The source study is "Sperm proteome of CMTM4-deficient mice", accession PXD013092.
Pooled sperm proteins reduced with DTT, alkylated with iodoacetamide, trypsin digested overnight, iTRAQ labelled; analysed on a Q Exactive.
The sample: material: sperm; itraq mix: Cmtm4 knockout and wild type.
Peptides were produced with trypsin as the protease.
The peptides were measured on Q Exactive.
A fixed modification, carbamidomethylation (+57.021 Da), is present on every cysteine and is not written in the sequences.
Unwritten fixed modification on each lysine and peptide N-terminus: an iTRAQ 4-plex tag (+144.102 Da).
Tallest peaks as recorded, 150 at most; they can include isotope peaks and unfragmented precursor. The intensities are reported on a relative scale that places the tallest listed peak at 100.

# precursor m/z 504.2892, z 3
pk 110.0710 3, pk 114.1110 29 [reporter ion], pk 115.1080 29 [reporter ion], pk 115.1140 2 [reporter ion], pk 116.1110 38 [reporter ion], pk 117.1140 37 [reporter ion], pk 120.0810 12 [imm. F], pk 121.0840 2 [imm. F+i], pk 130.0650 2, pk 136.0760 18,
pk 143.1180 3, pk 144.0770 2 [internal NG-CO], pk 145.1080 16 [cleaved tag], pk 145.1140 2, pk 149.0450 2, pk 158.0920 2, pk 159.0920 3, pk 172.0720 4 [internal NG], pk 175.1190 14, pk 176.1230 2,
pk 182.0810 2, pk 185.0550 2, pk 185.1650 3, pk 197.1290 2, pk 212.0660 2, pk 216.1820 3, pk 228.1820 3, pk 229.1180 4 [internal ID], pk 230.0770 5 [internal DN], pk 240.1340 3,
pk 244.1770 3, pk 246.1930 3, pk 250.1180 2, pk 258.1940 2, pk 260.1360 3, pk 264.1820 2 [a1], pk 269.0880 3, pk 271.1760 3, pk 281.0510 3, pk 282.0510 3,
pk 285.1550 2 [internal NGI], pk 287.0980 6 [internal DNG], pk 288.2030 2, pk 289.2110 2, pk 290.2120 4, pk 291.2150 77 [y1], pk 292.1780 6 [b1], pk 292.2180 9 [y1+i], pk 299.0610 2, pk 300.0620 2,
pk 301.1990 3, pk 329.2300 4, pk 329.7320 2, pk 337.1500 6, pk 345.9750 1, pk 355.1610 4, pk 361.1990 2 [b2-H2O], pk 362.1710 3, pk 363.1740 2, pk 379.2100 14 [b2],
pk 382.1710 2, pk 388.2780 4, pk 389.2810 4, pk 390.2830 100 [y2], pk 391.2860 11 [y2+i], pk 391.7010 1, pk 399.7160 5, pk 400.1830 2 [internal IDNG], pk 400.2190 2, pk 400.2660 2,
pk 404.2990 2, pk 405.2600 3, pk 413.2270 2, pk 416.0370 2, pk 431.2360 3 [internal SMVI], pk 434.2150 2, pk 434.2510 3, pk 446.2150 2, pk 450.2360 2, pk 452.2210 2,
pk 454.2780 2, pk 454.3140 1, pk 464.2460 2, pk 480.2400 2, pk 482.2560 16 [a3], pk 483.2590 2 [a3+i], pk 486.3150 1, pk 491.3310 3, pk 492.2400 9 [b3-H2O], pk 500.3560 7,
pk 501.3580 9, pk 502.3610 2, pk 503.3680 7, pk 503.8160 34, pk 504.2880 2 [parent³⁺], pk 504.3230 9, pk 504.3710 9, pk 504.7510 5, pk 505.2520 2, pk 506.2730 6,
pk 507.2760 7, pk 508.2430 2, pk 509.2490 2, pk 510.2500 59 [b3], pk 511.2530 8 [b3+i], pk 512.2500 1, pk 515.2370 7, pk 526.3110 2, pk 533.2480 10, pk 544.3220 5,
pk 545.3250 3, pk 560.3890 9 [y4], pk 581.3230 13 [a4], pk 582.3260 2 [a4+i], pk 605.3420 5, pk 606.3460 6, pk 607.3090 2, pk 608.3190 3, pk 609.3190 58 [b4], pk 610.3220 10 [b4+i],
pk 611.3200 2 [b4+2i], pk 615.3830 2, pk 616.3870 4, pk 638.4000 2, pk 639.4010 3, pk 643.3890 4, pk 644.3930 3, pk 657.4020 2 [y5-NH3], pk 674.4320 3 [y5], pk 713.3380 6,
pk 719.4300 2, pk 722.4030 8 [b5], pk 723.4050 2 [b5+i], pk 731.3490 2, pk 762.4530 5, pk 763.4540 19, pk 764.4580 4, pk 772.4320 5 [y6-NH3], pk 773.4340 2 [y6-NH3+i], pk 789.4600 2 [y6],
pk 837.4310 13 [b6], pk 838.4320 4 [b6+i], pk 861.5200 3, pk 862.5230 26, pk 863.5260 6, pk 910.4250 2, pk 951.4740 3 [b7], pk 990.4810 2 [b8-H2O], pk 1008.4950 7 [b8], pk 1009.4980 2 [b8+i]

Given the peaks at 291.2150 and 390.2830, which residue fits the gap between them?
Gap 99.0680: valine (V), residue mass 99.0684.

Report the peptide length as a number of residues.
It contains 11 residues.

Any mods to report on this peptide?
Modifications to report: none.

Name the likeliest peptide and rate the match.
1) FSMVIDNGIVK	high